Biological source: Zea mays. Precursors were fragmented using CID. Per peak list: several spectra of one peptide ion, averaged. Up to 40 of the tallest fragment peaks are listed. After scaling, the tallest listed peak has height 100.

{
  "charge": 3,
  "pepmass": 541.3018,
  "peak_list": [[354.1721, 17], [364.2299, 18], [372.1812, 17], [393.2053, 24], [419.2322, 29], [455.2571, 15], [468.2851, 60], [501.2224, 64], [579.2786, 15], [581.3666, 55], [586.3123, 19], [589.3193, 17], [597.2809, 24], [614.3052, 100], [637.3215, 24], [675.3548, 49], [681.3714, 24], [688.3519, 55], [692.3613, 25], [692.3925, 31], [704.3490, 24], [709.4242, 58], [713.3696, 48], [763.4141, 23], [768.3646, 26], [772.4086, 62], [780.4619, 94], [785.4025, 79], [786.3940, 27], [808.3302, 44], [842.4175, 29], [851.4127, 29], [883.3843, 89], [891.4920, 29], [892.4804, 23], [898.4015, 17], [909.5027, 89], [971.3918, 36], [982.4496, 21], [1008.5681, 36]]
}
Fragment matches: 354.1721 [b3-H2O] | 364.2299 [int. LHL] | 372.1812 [b3] | 455.2571 [y8++] | 468.2851 [y4] | 501.2224 [b4] | 581.3666 [y5] | 586.3123 [a5] | 597.2809 [b5-NH3] | 614.3052 [b5] | 637.3215 [b11-H2O++] | 681.3714 [y12-NH3++] | 692.3925 [y6-NH3] | 709.4242 [y6] | 713.3696 [b6] | 780.4619 [y7] | 842.4175 [b7] | 891.4920 [y8-H2O] | 892.4804 [y8-NH3] | 909.5027 [y8] | 1008.5681 [y9]
Leading candidate: DKQEIVEAQLHLAK
Confidence: 0.99
Close rivals: nothing close
Modified residues: none
Molecular formula: C71H120N20O23
Theoretical neutral mass: 1620.8835 Da
Intensity explained: 56%
Bonds covered: 8 of 13
Stretches of unproven order: D1-Q3, H11-K14